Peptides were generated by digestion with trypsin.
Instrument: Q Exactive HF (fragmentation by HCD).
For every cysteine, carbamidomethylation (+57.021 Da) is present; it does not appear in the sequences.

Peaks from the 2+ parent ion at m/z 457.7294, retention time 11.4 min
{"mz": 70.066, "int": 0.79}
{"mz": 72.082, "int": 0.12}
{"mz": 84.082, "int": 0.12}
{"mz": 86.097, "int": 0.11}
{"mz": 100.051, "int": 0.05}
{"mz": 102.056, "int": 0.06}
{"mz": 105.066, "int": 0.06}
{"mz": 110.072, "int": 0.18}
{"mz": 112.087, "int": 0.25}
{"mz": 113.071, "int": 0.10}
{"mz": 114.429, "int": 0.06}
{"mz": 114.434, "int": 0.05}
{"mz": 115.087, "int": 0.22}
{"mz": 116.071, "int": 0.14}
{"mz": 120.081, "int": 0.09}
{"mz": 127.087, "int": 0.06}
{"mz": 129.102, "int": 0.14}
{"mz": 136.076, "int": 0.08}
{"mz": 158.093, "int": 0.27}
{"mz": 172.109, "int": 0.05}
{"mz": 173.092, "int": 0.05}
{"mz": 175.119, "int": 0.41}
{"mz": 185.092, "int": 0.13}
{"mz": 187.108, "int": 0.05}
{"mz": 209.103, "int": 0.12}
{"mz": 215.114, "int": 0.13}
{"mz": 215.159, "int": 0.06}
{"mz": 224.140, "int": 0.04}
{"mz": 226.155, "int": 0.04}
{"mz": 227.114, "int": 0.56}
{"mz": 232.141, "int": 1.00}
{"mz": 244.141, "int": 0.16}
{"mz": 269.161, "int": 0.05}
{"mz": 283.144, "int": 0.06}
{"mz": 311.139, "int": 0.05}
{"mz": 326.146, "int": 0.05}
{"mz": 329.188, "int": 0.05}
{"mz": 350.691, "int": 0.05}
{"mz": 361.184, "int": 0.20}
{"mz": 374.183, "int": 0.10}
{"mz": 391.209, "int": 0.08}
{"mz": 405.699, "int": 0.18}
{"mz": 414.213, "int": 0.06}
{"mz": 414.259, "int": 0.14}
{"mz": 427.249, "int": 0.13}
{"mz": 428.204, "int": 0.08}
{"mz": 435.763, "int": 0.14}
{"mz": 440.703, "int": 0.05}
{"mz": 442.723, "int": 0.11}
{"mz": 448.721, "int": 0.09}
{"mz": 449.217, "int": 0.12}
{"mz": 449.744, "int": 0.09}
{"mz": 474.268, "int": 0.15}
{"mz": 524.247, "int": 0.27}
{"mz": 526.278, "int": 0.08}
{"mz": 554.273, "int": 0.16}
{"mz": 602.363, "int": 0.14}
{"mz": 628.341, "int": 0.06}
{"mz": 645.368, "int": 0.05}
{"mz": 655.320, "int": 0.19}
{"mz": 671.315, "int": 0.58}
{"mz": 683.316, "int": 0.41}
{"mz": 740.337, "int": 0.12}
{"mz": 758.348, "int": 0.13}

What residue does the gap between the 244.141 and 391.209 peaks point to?
Peak-to-peak difference 147.068; matches phenylalanine (F), residue mass 147.068.

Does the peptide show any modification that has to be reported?
None to report.

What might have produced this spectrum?
SRFYEGR
How sure: very high

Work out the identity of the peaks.
232.141	y2
671.315	y5
227.114	b2-NH3
175.119	y1
683.316	b5
524.247	y4
158.093	y1-NH3
112.087	imm R-NH3
361.184	y3
655.320	a5
405.699	y6-NH3(2+)
244.141	b2
554.273	b4
215.114	y2-NH3
740.337	b6
449.217	p-NH3(2+)
374.183	b3-NH3
448.721	p-H2O(2+)
120.081	imm F
526.278	a4
391.209	b3
136.076	imm Y
283.144	int FY-CO
102.056	imm E
414.213	y6(2+)
311.139	int FY

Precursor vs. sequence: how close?
The error is +4.0 ppm, given a calculated m/z of 457.7276.

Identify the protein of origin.
Toluene efflux pump periplasmic linker protein TtgA (ttgA, A0A0S4KRY5), residues 185 to 191.

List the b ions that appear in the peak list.
b2, b3, b4, b5 and b6.

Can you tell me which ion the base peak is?
The peak at m/z 232.141 comes from y2, that is, the last 2 residues (GR), charge 1+.